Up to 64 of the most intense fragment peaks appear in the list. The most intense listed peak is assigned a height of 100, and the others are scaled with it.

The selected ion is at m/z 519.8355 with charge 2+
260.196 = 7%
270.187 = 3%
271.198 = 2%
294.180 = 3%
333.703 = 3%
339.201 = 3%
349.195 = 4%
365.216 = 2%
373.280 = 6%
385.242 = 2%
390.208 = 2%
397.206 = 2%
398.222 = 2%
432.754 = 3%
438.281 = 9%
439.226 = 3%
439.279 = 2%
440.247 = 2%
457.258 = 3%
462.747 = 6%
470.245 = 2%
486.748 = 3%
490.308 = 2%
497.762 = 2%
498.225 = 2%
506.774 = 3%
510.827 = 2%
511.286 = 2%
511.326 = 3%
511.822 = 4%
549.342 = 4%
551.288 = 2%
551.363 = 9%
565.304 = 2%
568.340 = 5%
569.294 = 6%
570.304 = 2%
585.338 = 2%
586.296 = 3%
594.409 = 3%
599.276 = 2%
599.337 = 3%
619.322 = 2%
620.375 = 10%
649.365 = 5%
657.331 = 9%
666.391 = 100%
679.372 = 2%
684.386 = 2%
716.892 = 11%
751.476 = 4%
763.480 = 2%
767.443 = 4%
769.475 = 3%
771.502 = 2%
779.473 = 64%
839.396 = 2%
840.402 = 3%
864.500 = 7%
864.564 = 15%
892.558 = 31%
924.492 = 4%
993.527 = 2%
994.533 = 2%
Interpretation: RIPALDLIK (prob. 0.99)
Modified residues: none | Monoisotopic mass: 1037.6597 Da | Precursor error: -3.1 ppm | Matched intensity: 64% | Residues the ladder does not order: R1-I2, P3-A4
Ions assigned: 260.196 = y2+ | 333.703 = b6++ | 373.280 = y3+ | 385.242 = y7++ | 397.206 = internal PALD | 438.281 = b4+ | 510.827 = parent-H2O++ | 511.326 = parent-NH3++ | 511.822 = parent-NH3++ isotope | 551.363 = b5+ | 649.365 = b6-NH3+ | 666.391 = b6+ | 751.476 = y7-H2O+ | 769.475 = y7+ | 779.473 = b7+ | 864.564 = a8+ | 892.558 = b8+

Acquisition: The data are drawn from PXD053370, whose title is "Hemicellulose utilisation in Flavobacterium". The sample was sourced from Flavobacterium sp. F52. Sample details: strain: DSM2064 (UW101); material: whole cells; medium: minimal A medium with glucose. Digestion enzyme: trypsin. Tandem mass spectra were obtained on Orbitrap Fusion.